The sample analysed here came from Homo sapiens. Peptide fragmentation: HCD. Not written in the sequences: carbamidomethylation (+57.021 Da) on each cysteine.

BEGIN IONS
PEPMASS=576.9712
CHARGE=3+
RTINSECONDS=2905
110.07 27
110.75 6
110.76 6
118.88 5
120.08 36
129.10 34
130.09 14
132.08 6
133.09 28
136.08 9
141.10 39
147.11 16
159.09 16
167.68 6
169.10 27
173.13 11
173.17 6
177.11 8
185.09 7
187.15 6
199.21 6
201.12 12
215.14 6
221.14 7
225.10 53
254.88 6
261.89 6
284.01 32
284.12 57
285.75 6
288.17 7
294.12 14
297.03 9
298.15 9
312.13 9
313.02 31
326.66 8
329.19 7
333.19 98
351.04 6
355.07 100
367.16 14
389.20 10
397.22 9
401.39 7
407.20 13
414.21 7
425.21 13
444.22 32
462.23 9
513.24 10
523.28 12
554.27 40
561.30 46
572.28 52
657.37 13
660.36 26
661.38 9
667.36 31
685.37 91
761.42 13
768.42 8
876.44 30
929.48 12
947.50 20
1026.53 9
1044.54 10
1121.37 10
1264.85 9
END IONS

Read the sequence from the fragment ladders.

Given a precursor m/z of 576.9712 and a charge of 3+, the neutral mass equals 1727.892 Da.

The y ions, taken from the C-terminus, build up from water plus a proton (19.018):
y1 147.11: +128.09 = K
y2 333.19: +186.08 = W
y3 462.23: +129.04 = E
y4 561.30: +99.07 = V
y5 660.36: +99.06 = V
y6 761.42: +101.06 = T
y7 876.44: +115.02 = D
y9 1044.54: +168.10 = possibly A + P (order not shown)
From the end of the y ladder to the whole peptide (MH+): 684.36 = unidentified residues

The b series is read from the N-terminus and starts from a proton (1.007):
b2 225.10: +224.09 = possibly H + S (order not shown)
b3 312.13: +87.03 = S
b4 425.21: +113.08 = L/I
b5 572.28: +147.07 = F
b6 685.37: +113.09 = L/I

These singly charged ions give only part of the sequence: (224.09 Da)SLFL(168.10 Da)DTVVEWK. Any L could be I.

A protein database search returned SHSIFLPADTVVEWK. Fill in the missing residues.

224.09 = SH (calculated 224.091)
168.10 = PA (calculated 168.090)
The whole peptide comes to 1727.888 Da, against 1727.892 measured.

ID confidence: 99%
Interpreted peaks: imm. H (110.07), imm. F (120.08), y1-H2O (129.10), y1-NH3 (130.09), int(PA-CO) (141.10), y1 (147.11), imm. W (159.09), int(PA) (169.10), int(SI-CO) (173.13), int(SI) (201.12), b2 (225.10), int(PAD) (284.12), b3-H2O (294.12), b3 (312.13), y2 (333.19), a4 (397.22), b4-H2O (407.20), b4 (425.21), y3-H2O (444.22), y3 (462.23), b5-H2O (554.27), y4 (561.30), b5 (572.28), a6 (657.37), y5 (660.36), b6-H2O (667.36), b6 (685.37), y6 (761.42), y7 (876.44), y8-H2O (929.48), y8 (947.50), y9-H2O (1026.53), y9 (1044.54)